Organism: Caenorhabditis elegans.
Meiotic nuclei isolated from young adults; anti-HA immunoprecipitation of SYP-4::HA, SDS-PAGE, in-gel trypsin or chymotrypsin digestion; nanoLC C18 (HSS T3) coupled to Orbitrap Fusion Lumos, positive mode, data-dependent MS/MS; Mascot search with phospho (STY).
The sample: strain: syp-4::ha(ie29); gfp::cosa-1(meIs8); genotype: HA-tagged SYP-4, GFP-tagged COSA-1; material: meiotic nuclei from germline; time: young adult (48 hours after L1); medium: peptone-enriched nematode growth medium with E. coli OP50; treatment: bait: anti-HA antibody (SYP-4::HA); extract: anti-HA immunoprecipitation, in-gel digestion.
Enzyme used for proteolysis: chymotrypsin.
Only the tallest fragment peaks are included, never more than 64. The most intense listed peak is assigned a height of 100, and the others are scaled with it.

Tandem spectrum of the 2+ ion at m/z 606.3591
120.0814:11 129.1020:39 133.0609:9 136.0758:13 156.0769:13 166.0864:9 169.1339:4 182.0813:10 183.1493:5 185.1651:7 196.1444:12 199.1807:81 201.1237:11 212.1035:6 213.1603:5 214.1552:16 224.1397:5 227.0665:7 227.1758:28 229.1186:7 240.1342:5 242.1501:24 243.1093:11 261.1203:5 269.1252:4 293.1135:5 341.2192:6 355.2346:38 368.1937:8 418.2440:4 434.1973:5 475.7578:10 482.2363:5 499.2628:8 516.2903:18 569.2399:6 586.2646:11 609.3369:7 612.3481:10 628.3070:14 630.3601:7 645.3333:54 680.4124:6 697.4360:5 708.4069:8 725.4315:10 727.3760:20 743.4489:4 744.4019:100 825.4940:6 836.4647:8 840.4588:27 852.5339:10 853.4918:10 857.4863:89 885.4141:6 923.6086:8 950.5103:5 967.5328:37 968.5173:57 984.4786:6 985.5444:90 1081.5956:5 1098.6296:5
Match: IIQLVERVQN
Conf.: 99%
PTMs: none; Chemical formula: C53H94N16O16; Calculated mass: 1210.7034 Da; Precursor error: +0.2 ppm; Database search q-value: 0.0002; Protein match: Citramalyl-CoA lyase, mitochondrial (C01G10.7, Q93167); Protein positions: 315-324; Peptide ends: one end was not made by the enzyme; Stretches of unproven order: none
Matched peaks: y1+ 133.0609, internal LV-CO 185.1651, a2+ 199.1807, internal VE-CO 201.1237, internal LV 213.1603, internal IQ-CO 214.1552, b2+ 227.1758, internal VE 229.1186, internal IQ 242.1501, y2-H2O+ 243.1093, y2+ 261.1203, internal QLV 341.2192, b3+ 355.2346, y4-NH3+ 499.2628, y4+ 516.2903, y5-NH3+ 628.3070, y5+ 645.3333, y6-NH3+ 727.3760, y6+ 744.4019, y7-NH3+ 840.4588, b7+ 852.5339, y7+ 857.4863, y8-H2O+ 967.5328, y8-NH3+ 968.5173, y8+ 985.5444, y9-NH3+ 1081.5956, y9+ 1098.6296